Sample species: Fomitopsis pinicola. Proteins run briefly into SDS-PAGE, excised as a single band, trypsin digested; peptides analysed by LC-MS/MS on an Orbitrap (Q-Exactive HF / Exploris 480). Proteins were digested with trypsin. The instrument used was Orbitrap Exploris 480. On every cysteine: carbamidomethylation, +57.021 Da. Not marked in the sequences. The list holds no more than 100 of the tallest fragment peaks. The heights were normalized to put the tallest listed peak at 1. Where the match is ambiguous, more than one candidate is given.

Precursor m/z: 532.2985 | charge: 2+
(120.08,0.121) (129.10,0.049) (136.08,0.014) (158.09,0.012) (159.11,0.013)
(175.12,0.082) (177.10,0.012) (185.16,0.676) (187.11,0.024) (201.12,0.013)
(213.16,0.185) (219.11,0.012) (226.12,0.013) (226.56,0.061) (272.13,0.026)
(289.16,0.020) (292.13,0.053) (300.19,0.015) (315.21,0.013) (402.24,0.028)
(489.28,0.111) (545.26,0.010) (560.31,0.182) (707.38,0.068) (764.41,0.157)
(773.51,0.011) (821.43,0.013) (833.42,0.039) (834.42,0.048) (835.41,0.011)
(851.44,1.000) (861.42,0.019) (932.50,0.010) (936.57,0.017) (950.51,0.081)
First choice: LVSGFASLNR 0.75; or IVSGFASLNR 0.25
I/L variants: identical fragment masses.
Fragment ions, assuming the first:
851.44 y8
185.16 a2
213.16 b2
560.31 y5
764.41 y7
120.08 Imm-F
489.28 y4
175.12 y1
950.51 y9
707.38 y6
292.13 internal SGF
834.42 y8-NH3
833.42 y8-H2O
402.24 y3
272.13 y2-NH3
187.11 internal VS
289.16 y2
300.19 b3
159.11 internal VS-CO
201.12 internal SL
158.09 y1-NH3
219.11 internal FA
932.50 y9-H2O